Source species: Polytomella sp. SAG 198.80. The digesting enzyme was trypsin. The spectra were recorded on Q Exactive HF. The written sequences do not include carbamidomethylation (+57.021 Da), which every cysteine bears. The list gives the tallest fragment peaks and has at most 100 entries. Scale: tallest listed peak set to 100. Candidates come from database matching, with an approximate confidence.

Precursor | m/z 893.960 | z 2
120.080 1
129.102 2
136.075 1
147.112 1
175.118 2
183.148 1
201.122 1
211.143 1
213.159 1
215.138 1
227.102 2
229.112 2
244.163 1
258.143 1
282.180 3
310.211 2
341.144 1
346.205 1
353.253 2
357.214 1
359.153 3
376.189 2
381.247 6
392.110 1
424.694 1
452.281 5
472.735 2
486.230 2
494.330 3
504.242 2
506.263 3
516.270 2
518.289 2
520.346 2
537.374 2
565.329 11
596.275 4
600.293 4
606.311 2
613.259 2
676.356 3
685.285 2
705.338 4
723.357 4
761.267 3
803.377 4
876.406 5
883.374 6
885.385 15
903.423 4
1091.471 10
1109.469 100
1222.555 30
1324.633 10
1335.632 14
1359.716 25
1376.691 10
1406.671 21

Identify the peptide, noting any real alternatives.
APIVALLPECGTSETTK
ID confidence: very high

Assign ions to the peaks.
{"y1-H2O": 129.102, "y1": 147.112, "internal PI-CO": 183.148, "internal PI": 211.143, "internal IV": 213.159, "internal PE": 227.102, "b3": 282.180, "internal PIV": 310.211, "a4": 353.253, "b4": 381.247, "b5": 452.281, "internal PIVAL": 494.330, "y7-H2O": 705.338, "y7": 723.357, "y8": 883.374, "y10-H2O": 1091.471, "y10": 1109.469, "y11": 1222.555, "y12": 1335.632, "y13": 1406.671}

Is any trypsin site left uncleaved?
No missed cleavages.

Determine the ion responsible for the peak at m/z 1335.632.
The peak at m/z 1335.632 is y12: the last 12 residues (LLPECGTSETTK), charge 1+.